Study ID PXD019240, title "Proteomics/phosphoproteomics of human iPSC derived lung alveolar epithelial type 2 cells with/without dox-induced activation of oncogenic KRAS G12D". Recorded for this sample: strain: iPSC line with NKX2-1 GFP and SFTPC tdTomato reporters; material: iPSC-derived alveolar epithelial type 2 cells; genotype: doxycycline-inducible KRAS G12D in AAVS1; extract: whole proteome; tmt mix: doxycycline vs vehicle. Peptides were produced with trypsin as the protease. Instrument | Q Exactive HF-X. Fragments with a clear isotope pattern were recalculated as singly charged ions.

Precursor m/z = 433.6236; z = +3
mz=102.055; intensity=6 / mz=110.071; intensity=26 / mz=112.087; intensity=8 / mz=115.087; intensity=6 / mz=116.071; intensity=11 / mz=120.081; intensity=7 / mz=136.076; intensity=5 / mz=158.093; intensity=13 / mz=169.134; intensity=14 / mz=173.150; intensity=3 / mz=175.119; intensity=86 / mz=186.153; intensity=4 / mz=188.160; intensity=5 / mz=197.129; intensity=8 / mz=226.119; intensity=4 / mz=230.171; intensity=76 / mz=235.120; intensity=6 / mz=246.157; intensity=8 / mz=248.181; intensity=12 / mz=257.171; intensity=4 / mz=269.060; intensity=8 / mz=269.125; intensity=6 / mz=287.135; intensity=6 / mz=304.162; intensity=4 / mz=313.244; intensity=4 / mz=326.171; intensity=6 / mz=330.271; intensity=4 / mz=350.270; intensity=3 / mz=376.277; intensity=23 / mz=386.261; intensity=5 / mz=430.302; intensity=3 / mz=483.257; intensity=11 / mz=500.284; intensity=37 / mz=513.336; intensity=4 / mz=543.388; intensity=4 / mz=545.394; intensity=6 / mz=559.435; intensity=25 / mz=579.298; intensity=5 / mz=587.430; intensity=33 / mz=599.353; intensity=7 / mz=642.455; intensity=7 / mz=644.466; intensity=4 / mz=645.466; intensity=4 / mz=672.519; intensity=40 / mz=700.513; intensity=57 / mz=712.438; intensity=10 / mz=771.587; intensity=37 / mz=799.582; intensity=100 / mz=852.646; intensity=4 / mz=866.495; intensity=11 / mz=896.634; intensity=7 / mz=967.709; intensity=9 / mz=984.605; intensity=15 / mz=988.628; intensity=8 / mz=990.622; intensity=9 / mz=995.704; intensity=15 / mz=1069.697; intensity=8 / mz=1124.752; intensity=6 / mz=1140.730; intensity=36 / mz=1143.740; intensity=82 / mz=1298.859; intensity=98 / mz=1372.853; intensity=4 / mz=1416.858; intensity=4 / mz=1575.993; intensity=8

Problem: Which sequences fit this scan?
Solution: [+229.1629]-K[+229.1629]LVPVER
Conf.: near certain
Other possibilities: none in contention

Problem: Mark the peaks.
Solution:
175.119  y1
304.162  y2
500.284  y4
599.353  y5
712.438  y6
587.430  b1
700.513  b2
799.582  b3
896.634  b4
995.704  b5
1124.752  b6
158.093  y1-NH3
287.135  y2-NH3
483.257  y4-NH3
559.435  a1
672.519  a2
771.587  a3
967.709  a5
1298.859  precursor
169.134  internal VP-CO
197.129  internal VP
326.171  internal PVE
102.055  immonium E
112.087  immonium R-NH3
230.171  intact tag

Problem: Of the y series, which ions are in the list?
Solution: y1, y2, y4, y5 and y6.